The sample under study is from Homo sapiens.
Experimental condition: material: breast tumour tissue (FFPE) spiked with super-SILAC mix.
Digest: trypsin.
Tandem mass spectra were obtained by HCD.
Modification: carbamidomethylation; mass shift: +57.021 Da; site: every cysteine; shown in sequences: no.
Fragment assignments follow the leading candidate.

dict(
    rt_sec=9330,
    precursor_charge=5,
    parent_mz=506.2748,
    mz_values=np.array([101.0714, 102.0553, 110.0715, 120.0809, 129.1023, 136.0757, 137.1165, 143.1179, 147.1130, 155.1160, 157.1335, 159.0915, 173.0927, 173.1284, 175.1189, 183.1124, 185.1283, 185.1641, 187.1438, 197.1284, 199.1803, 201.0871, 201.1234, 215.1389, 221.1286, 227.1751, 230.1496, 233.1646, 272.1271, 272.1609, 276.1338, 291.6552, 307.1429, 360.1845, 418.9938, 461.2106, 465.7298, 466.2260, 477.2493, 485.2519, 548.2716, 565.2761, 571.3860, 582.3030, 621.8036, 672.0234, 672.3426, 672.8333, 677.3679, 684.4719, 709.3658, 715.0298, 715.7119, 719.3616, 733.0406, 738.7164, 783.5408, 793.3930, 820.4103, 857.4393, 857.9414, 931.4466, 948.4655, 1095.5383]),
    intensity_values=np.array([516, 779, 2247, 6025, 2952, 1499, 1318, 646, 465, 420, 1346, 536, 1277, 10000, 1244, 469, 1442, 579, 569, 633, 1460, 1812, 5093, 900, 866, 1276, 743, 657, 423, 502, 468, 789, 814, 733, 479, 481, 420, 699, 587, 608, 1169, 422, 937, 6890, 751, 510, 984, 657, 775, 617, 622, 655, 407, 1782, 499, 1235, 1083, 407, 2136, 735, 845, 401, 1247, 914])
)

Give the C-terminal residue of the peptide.
Arginine (R)

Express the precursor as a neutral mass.
Neutral mass: 2526.338 Da; formula: (m/z − 1.00728) × 5.

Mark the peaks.
175.1189 (y1 +R), 485.2519 (y3 +YF), 582.3030 (y4 +P), 291.6552 (y4²⁺), 719.3616 (y5 +H), 360.1845 (y5²⁺), 820.4103 (y6 +T), 948.4655 (y7 +Q), 1095.5383 (y8 +F), 548.2716 (y8²⁺), 621.8036 (y9²⁺ +F), 793.3930 (y12²⁺ +EIT), 857.4393 (y13²⁺ +K), 672.0234 (y16³⁺ +ATK), 715.0298 (y17³⁺ +E), 738.7164 (y18³⁺ +A), 201.1234 (b2 +LS), 565.2761 (y4-NH3), 931.4466 (y7-NH3), 465.7298 (y7-H2O²⁺), 466.2260 (y7-NH3²⁺), 183.1124 (b2-H2O), 173.1284 (a2), 157.1335 (internal LA-CO), 173.0927 (internal AT), 185.1283 (internal LA), 187.1438 (internal IT-CO), 197.1284 (internal IT-H2O), 201.0871 (internal AE), 215.1389 (internal IT), 230.1496 (internal TK), 272.1609 (internal SLA), 276.1338 (internal FQ), 101.0714 (Q immonium), 102.0553 (E immonium), 110.0715 (H immonium), 120.0809 (F immonium), 136.0757 (Y immonium), 857.9414 (y13²⁺ M+1)

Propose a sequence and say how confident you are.
LSLAEATKKEITFFQTHPYFR
Match probability: 0.99
Other possibilities: none

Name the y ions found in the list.
y1, y3, y4, y5, y6, y7, y8, y9, y12, y13, y16, y17 and y18.

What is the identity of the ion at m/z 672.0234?
You are looking at y16³⁺ at m/z 672.0234, which corresponds to the last 16 residues (ATKKEITFFQTHPYFR), charge 3+.